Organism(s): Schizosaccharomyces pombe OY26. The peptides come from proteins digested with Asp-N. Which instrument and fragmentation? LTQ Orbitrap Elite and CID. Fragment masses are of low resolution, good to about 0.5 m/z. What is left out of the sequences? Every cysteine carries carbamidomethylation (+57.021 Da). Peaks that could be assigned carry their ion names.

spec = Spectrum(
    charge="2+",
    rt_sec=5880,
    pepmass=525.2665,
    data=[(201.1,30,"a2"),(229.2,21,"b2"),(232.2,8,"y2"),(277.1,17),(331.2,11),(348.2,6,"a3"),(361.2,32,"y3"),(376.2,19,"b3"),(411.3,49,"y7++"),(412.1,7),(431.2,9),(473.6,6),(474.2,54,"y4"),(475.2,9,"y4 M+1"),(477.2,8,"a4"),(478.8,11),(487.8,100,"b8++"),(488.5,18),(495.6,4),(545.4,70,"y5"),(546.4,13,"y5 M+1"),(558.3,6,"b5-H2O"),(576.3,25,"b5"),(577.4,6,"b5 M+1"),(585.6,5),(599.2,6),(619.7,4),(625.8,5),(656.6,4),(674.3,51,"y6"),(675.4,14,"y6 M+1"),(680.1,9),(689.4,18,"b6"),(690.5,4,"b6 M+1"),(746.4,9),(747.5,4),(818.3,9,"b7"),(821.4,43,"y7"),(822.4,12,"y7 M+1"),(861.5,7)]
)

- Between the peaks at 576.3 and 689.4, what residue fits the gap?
  The residue mass of leucine or isoleucine (L/I) is 113.1, which matches the gap of 113.1.

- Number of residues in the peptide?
  9 residues in total.

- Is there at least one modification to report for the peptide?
  The answer is no.

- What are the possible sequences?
  - DLFEAIERG, confident, 99%

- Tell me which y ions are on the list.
  y2, y3, y4, y5, y6 and y7.

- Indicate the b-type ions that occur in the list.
  b2, b3, b5, b6, b7 and b8.